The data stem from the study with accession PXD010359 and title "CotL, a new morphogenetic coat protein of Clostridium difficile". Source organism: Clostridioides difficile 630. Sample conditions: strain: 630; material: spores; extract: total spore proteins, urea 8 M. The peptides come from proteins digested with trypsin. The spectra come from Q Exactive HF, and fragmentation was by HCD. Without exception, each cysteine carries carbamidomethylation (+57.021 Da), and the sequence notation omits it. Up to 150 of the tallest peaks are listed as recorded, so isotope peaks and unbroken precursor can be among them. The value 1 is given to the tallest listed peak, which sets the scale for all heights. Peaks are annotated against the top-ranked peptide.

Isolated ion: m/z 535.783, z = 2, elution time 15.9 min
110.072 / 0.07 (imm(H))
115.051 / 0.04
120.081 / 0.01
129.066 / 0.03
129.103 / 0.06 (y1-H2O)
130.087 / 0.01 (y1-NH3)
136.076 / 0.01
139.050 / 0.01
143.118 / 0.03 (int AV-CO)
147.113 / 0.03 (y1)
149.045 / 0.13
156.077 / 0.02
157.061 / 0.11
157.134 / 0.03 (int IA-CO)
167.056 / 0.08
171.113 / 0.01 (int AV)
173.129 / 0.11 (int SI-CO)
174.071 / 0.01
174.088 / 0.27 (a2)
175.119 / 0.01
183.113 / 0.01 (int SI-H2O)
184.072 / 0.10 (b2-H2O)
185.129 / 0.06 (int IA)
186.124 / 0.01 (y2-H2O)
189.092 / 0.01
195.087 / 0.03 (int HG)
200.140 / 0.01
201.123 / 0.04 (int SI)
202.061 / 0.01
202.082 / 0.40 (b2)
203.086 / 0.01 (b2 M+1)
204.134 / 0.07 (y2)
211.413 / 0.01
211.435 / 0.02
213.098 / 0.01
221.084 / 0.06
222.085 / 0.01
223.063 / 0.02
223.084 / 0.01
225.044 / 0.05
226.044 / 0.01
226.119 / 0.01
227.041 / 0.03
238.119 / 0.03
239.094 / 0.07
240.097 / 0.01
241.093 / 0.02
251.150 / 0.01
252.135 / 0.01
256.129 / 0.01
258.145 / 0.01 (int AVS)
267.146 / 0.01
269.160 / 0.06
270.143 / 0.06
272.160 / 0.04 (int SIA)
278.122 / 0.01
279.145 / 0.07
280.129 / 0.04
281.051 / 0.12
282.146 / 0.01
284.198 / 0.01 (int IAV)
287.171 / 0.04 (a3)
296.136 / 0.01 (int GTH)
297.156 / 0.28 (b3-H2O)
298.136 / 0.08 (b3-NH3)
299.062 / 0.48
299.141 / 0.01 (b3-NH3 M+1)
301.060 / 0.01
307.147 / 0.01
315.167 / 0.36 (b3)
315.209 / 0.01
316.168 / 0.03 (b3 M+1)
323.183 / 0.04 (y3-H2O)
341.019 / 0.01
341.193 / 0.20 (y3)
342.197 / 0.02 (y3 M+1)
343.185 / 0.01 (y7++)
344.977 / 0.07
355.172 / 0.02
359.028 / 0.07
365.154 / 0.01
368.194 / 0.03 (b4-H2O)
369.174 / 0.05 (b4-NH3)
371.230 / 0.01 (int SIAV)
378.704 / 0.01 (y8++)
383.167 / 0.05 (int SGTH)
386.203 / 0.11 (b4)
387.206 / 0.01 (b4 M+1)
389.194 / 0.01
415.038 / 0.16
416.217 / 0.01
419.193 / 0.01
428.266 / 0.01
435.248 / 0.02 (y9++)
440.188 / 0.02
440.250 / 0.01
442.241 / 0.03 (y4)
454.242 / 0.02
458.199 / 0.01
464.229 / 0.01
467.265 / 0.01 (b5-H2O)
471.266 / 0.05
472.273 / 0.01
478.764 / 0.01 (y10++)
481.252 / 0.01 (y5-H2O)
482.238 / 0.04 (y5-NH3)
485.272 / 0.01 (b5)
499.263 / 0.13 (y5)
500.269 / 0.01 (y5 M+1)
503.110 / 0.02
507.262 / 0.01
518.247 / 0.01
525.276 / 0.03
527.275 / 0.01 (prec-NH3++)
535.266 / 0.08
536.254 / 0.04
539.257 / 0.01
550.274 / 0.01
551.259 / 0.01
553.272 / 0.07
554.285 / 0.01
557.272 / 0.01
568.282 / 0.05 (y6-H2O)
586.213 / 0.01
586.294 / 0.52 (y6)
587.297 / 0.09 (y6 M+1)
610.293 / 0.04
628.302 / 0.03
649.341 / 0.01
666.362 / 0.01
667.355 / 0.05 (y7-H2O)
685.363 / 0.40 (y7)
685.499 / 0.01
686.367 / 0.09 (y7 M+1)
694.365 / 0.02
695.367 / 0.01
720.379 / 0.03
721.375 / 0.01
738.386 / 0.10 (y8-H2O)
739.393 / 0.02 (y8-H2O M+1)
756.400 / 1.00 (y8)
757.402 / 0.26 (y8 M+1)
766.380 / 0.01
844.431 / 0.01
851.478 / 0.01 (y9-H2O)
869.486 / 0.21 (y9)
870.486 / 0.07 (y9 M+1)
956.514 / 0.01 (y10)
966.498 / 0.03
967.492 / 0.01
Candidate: NSIAVSGTHGK
Certainty: confident
Formula: C44H75N15O16
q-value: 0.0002
From protein: UDP-N-acetylmuramate--L-alanine ligase (murC, Q181B7)
Taxon: Clostridioides difficile
Residues the ladder does not order: none